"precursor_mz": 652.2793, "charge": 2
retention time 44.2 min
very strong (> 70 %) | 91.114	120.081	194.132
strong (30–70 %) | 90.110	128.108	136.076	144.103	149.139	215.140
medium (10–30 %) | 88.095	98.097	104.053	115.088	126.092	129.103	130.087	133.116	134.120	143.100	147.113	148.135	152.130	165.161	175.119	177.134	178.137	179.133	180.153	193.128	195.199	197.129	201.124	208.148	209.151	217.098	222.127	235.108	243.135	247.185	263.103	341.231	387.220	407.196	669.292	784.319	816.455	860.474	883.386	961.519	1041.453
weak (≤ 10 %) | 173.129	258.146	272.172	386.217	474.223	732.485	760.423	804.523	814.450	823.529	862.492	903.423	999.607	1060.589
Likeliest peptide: FDGTVDFDMEK
Est. probability: 0.99
PTMs: none
Chemical formula: C57H82N12O21S
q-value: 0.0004
Peak identities: 120.081 is immonium F, 235.108 is a2, 263.103 is b2, 129.103 is y1-H2O, 784.319 is y6, 147.113 is y1, 669.292 is y5, 1041.453 is y9, 883.386 is y7, 104.053 is immonium M, 407.196 is y3, 130.087 is y1-NH3, 258.146 is y2-H2O

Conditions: Sample conditions: organism: mouse cecal microbiota; treatment: 100% U-13C glucose labelling; medium: deoxygenated M9 medium with 0.3 g/L sodium thioglycolate; setting: anaerobic incubation. Digestion: trypsin. Setup: Orbitrap Fusion Lumos, HCD.